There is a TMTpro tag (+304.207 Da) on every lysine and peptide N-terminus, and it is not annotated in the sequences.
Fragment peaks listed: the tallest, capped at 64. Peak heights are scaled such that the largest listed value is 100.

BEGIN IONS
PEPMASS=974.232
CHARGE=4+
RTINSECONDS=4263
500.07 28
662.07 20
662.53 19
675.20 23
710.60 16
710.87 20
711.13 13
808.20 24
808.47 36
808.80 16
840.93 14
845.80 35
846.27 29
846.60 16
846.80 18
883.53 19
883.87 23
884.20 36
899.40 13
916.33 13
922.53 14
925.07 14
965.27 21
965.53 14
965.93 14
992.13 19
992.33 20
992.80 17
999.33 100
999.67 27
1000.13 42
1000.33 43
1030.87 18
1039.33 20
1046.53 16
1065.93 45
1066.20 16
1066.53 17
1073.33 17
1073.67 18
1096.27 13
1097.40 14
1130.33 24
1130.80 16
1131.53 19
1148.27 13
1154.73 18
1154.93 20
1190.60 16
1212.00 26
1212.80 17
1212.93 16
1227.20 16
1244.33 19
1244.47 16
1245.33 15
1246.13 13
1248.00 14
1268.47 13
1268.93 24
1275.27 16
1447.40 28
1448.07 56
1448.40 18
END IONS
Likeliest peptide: ADNNFN[+0.9840]KEQQNAFYEILNMPNLNEEQR with an M+1 precursor (30%) / ADNNFNKEQ[+0.9840]QNAFYEILNMPNLNEEQR with an M+1 precursor (10%) / another sequence or form (60%)
Precursor neutral mass: 3892.899 Da (M+1 peak)
Peak labels (best match): 675.20 [y5], 999.33 [y8], 1065.93 [b13²⁺], 1130.33 [y9], 1212.00 [b15²⁺], 1244.33 [y10], 1268.47 [b16²⁺], 1448.07 [b19²⁺]

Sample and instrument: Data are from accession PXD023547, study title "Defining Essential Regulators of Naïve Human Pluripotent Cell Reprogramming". The sample is from Homo sapiens. Protein cleavage by trypsin. Fragmentation was carried out by CID, with Orbitrap Fusion Lumos as the instrument. Fragment masses are of low resolution, good to about 0.5 m/z.